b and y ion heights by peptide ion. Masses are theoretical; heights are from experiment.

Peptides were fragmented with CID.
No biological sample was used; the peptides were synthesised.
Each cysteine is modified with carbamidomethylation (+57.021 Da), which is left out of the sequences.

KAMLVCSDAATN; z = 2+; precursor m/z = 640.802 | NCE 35
234.108;23 <y2>
305.146;5 <y3>
331.180;5 <b3>
376.183;3 <y4>
444.264;25 <b4>
488.733;3 <b9²⁺>
491.210;5 <y5>
524.252;11 <b10²⁺>
543.332;100 <b5>
574.776;62 <b11²⁺>
578.242;18 <y6>
703.363;26 <b6>
738.272;66 <y7>
790.395;8 <b7>
837.341;22 <y8>
905.422;14 <b8>
950.425;8 <y9>
976.459;25 <b9>
1047.496;82 <b10>
1081.465;3 <y10>
1148.544;51 <b11>
1152.502;5 <y11>

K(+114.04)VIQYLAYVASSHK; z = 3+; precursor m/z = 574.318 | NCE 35
284.172;4 <y2>
292.182;2 <b4²⁺>
314.674;11 <y6²⁺>
342.214;13 <b2>
371.204;7 <y3>
373.713;6 <b5²⁺>
396.206;22 <y7²⁺>
430.255;13 <b6²⁺>
431.725;19 <y8²⁺>
455.298;10 <b3>
458.236;35 <y4>
465.774;18 <b7²⁺>
488.267;10 <y9²⁺>
529.273;100 <y5>
547.306;29 <b8²⁺>
583.356;17 <b4>
596.840;11 <b9²⁺>
628.341;63 <y6>
632.358;6 <b10²⁺>
633.828;14 <y11²⁺>
675.874;3 <b11²⁺>
690.370;59 <y12²⁺>
719.390;2 <b12²⁺>
739.904;7 <y13²⁺>
746.420;47 <b5>
787.920;5 <b13²⁺>
791.405;50 <y7>
859.504;16 <b6>
862.442;49 <y8>
930.541;39 <b7>
975.526;8 <y9>
1093.604;12 <b8>
1138.589;3 <y10>

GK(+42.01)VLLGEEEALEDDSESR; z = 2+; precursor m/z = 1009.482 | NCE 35
327.203;12 <b3>
391.194;3 <y3>
440.287;13 <b4>
478.226;15 <y4>
511.225;1 <y9²⁺>
553.371;26 <b5>
575.747;1 <y10²⁺>
593.253;16 <y5>
610.392;6 <b6>
640.268;1 <y11²⁺>
708.279;48 <y6>
739.435;12 <b7>
770.872;1 <b14²⁺>
789.842;3 <y14²⁺>
837.322;80 <y7>
846.384;10 <y15²⁺>
868.477;13 <b8>
878.910;1 <b16²⁺>
895.918;4 <y16²⁺>
950.406;51 <y8>
997.520;17 <b9>
1021.443;39 <y9>
1068.557;28 <b10>
1150.486;30 <y10>
1181.641;33 <b11>
1279.528;33 <y11>
1310.684;21 <b12>
1408.571;16 <y12>
1425.711;8 <b13>
1465.593;100 <y13>
1540.738;6 <b14>
1578.677;24 <y14>
1627.770;2 <b15>
1691.761;17 <y15>
1756.812;3 <b16>
1790.829;4 <y16>
1843.844;2 <b17>

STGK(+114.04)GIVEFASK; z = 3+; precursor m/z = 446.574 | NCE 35
147.113;3 <y1>
189.087;14 <b2>
226.629;3 <y4²⁺>
234.145;12 <y2>
244.627;3 <b4²⁺>
273.138;2 <b5²⁺>
291.150;4 <y5²⁺>
305.182;10 <y3>
329.680;36 <b6²⁺>
340.684;73 <y6²⁺>
379.214;33 <b7²⁺>
397.226;3 <y7²⁺>
425.737;25 <y8²⁺>
452.250;24 <y4>
488.246;7 <b4>
517.269;5 <b9²⁺>
545.268;3 <b5>
546.806;4 <y9²⁺>
552.788;7 <b10²⁺>
575.317;100 <y10²⁺>
581.293;80 <y5>
596.304;6 <b11²⁺>
625.841;7 <y11²⁺>
658.352;30 <b6>
680.361;76 <y6>
757.420;7 <b7>
793.445;2 <y7>
850.467;4 <y8>
886.463;1 <b8>

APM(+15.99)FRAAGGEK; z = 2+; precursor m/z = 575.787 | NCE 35
169.097;3 <b2>
276.155;4 <y2>
316.133;4 <b3>
333.177;7 <y3>
345.673;3 <b6²⁺>
381.192;2 <b7²⁺>
390.198;24 <y4>
409.703;2 <b8²⁺>
418.225;4 <y8²⁺>
438.213;2 <b9²⁺>
461.235;13 <y5>
463.201;4 <b4>
491.742;34 <y9²⁺>
502.735;24 <b10²⁺>
532.273;22 <y6>
540.269;100 <y10²⁺>
619.302;10 <b5>
688.374;9 <y7>
690.339;11 <b6>
761.376;22 <b7>
818.398;13 <b8>
835.442;23 <y8>
875.419;12 <b9>
982.477;12 <y9>
1004.462;53 <b10>
1079.530;2 <y10>

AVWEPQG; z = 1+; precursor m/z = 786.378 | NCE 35
301.151;100 <y3>
357.192;2 <b3>
430.193;7 <y4>
486.235;17 <b4>
583.287;2 <b5>
616.273;21 <y5>
711.346;13 <b6>

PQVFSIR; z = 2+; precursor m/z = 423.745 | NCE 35
175.119;4 <y1>
226.119;48 <b2>
261.655;2 <y4²⁺>
288.203;2 <y2>
325.187;20 <b3>
375.235;10 <y3>
472.255;2 <b4>
522.303;46 <y4>
621.372;100 <y5>
749.430;16 <y6>

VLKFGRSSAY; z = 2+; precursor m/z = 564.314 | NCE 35
182.081;2 <y1>
213.160;6 <b2>
253.118;1 <y2>
341.255;3 <b3>
394.742;1 <b7²⁺>
438.259;2 <b8²⁺>
458.238;100 <y8²⁺>
473.777;20 <b9²⁺>
488.323;13 <b4>
514.780;23 <y9²⁺>
545.345;41 <b5>
583.283;2 <y5>
640.305;29 <y6>
701.446;3 <b6>
787.373;88 <y7>
788.478;31 <b7>
875.510;2 <b8>
915.468;34 <y8>
946.547;4 <b9>

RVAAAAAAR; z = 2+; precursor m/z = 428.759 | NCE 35
175.119;42 <y1>
230.137;2 <y5²⁺>
246.156;4 <y2>
256.177;3 <b2>
301.174;2 <y7²⁺>
306.185;7 <b7²⁺>
317.193;2 <y3>
327.214;2 <b3>
341.703;1 <b8²⁺>
350.709;100 <y8²⁺>
388.230;7 <y4>
398.251;10 <b4>
459.267;9 <y5>
469.288;7 <b5>
530.305;10 <y6>
540.325;31 <b6>
601.342;43 <y7>
611.362;49 <b7>
682.399;72 <b8>
700.410;64 <y8>

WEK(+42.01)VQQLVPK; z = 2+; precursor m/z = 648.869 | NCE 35
244.166;57 <y2>
316.129;10 <b2>
343.234;18 <y3>
456.318;5 <y4>
486.235;26 <b3>
491.308;11 <y8²⁺>
527.290;1 <b8²⁺>
555.830;3 <y9²⁺>
584.377;11 <y5>
585.303;18 <b4>
712.435;29 <y6>
713.362;10 <b5>
811.504;29 <y7>
841.420;4 <b6>
954.504;22 <b7>
981.609;37 <y8>
1053.573;100 <b8>
1110.652;3 <y9>
1150.625;1 <b9>

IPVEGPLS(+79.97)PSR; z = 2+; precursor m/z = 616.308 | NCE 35
175.119;2 <y1>
211.144;7 <b2>
262.151;3 <y2>
310.213;6 <b3>
320.147;1 <y5²⁺>
359.204;42 <y3>
368.673;1 <y6²⁺>
397.184;5 <y7²⁺>
439.255;24 <b4>
496.277;12 <b5>
511.239;82 <y9²⁺>
526.202;5 <y4>
559.766;100 <y10²⁺>
593.329;11 <b6>
639.286;5 <y5>
706.413;4 <b7>
736.339;15 <y6>
793.360;36 <y7>
873.412;1 <b8>
922.403;5 <y8>
1021.471;16 <y9>
1057.497;1 <b10>
1118.524;2 <y10>